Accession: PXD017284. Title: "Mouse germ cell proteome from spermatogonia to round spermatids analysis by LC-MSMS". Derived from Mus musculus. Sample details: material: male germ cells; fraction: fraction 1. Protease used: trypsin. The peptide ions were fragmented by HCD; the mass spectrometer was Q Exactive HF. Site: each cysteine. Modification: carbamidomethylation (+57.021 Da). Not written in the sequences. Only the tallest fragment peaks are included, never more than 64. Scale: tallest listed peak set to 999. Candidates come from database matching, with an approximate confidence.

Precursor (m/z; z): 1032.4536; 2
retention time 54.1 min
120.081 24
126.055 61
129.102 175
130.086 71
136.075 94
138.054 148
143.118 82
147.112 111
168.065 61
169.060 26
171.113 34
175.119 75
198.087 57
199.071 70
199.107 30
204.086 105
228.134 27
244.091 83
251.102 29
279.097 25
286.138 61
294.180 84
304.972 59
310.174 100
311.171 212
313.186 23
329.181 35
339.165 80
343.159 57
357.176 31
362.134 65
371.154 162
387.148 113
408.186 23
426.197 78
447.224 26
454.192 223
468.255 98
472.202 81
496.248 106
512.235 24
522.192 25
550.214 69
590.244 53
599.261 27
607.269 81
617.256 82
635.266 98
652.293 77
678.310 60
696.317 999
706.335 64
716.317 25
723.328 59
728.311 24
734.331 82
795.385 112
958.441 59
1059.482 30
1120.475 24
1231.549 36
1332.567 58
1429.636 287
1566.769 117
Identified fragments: 147.112 y1 +K; 310.174 y2 +Y; 512.235 y4 +SD; 599.261 y5 +S; 696.317 y6 +P; 795.385 y7 +V; 958.441 y8 +Y; 1059.482 y9 +T; 1231.549 y11 +GD; 1429.636 y13 +PT; 244.091 b3 +EGG; 357.176 b4 +I; 472.202 b5 +D; 635.266 b6 +Y; 129.102 y1-H2O; 130.086 y1-NH3; 678.310 y6-H2O; 607.269 y11-H2O++; 169.060 b2-H2O; 339.165 b4-H2O; 454.192 b5-H2O; 617.256 b6-H2O; 329.181 a4; 143.118 GI-CO internal; 171.113 GI internal; 199.107 PT internal; 228.134 GGI internal; 251.102 DY-CO internal; 279.097 DY internal; 286.138 GID internal; 343.159 GGID internal; 371.154 PTGD internal; 387.148 PSSD internal; 447.224 YVPS internal; 550.214 PSSDY internal; 136.075 Y immonium
Top hit: EGGIDYPTGDTYVPSSDYK (prob. 0.99)
Monoisotopic mass: 2062.9007 Da; Precursor mass error: -3.9 ppm; Bond coverage: 13 of 18; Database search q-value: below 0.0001; Neutral mass: 2062.893 Da; Order taken from the database: E1-G3, P7-T8, G9-D10, S16-D17